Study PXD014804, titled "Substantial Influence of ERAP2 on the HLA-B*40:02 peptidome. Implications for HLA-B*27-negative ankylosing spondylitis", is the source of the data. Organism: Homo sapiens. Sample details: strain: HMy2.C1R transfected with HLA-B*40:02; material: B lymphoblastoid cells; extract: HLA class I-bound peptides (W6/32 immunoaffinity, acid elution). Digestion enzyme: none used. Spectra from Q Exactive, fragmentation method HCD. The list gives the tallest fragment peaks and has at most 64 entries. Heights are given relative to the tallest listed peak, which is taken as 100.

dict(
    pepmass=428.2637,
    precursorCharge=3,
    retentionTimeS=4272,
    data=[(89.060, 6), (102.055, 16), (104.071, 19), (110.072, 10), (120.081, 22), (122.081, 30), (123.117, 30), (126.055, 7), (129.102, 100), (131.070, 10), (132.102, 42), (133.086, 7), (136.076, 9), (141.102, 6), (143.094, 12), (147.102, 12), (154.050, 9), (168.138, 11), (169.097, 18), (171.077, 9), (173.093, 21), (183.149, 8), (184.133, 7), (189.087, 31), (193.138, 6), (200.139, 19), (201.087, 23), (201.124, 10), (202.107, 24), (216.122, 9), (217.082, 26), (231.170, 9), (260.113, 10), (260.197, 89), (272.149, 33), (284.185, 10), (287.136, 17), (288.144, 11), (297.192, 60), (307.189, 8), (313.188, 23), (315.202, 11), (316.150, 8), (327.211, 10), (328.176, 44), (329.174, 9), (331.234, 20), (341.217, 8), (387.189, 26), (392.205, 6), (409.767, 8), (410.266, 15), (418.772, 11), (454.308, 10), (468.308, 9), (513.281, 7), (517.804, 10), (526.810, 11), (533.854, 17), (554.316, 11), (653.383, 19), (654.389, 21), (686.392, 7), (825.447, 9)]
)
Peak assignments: {"y1": 132.102, "y2": 231.170, "y9^2+": 533.854, "b2": 217.082, "b7": 825.447, "b9^2+": 526.810, "y8-18^2+": 468.308, "b9-18^2+": 517.804, "a2": 189.087, "immonium E": 102.055}
Proposed peptide: SELREPLKVVL
Reliability: probable, 90%
Other possibilities: none in contention
PTMs: none | Calculated mass: 1281.7656 Da | From protein: AP-5 complex subunit beta-1 (AP5B1, Q2VPB7) | Residues: 513-523 | Species: Homo sapiens | Residues whose order the peaks leave open: S1-E2, L3-L7, K8-V9